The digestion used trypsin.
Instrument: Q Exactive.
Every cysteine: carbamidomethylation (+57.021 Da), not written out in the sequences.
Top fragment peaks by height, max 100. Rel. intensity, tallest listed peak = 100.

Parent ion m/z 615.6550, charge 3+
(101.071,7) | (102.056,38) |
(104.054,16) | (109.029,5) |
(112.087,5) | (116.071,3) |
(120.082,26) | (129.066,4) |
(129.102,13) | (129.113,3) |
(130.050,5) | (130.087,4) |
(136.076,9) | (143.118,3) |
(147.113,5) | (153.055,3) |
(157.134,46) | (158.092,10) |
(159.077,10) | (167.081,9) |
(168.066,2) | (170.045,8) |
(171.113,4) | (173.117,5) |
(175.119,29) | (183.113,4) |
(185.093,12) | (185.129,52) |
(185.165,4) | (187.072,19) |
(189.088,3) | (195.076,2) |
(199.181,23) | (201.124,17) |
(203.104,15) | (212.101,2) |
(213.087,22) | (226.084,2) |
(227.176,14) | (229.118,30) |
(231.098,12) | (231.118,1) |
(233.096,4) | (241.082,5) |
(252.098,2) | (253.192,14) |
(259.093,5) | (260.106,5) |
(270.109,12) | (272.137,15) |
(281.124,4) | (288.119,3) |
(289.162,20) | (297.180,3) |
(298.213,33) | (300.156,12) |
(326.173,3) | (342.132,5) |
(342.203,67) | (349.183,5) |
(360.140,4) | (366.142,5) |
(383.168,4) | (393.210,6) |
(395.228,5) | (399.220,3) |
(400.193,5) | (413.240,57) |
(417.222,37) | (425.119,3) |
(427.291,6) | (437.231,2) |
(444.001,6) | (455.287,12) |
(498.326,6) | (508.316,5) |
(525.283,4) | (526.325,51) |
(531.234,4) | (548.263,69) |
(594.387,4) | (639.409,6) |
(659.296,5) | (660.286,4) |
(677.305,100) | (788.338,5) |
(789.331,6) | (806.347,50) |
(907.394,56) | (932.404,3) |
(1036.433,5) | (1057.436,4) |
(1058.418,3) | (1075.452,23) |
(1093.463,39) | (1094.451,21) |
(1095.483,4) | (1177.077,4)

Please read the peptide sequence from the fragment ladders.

The precursor ion (m/z 615.6550, charge 3+) has a neutral mass of 1843.943 Da.

Starting from water plus a proton (19.018), the y series reads from the C-terminus:
y1 175.119: +156.101 = R
y2 289.162: +114.043 = N
y3 417.222: +128.060 = Q
y4 548.263: +131.041 = M
y5 677.305: +129.042 = E
y6 806.347: +129.042 = E
y7 907.394: +101.047 = T
y8 1036.433: +129.039 = E
y9 1093.463: +57.030 = G
From the last y ion to the intact peptide (MH+): 751.49 = a gap (residues unknown)

b ions in order from the N-terminus, measured from a proton (1.007):
b2 185.129: +184.122 = possibly A + L/I (order not shown)
b3 298.213: +113.084 = L/I
b5 526.325: +228.112 = possibly D + L/I, or E + V, or M + P (order not shown)
b6 639.409: +113.084 = L/I

From b 639.409, y 1093.463 and the neutral mass: 113.09 = L/I

The steps fix <184.122>L<228.112>LLGETEEMQNR, where a mass stands for residues that they leave open. Read L as L or I.

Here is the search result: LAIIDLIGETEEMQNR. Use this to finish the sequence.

Gap 184.122 -> LA (184.121)
Gap 228.112 -> ID (228.111)
The whole peptide comes to 1843.935 Da, against 1843.943 measured.

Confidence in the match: firm, 98%
Annotation:
175.119  y1
289.162  y2
417.222  y3
548.263  y4
677.305  y5
806.347  y6
907.394  y7
1036.433  y8
1093.463  y9
185.129  b2
298.213  b3
526.325  b5
639.409  b6
158.092  y1-NH3
272.137  y2-NH3
400.193  y3-NH3
531.234  y4-NH3
659.296  y5-H2O
788.338  y6-H2O
1075.452  y9-H2O
508.316  b5-H2O
157.134  a2
498.326  a5
143.118  int(IG-CO)
159.077  int(GE-CO)
171.113  int(IG)
187.072  int(GE)
199.181  int(II-CO)
201.124  int(ID-CO)
203.104  int(ET-CO)
213.087  int(ET-H2O)
227.176  int(II)
229.118  int(ID)
231.098  int(ET)
241.082  int(EE-H2O)
259.093  int(EE)
260.106  int(MQ)
270.109  int(GET-H2O)
288.119  int(GET)
300.156  int(IGE)
342.132  int(ETE-H2O)
342.203  int(IID)
360.140  int(ETE)
413.240  int(AIID)
455.287  int(IIDL)
101.071  Imm-Q
102.056  Imm-E
104.054  Imm-M
112.087  Imm-R-NH3
129.113  Imm-R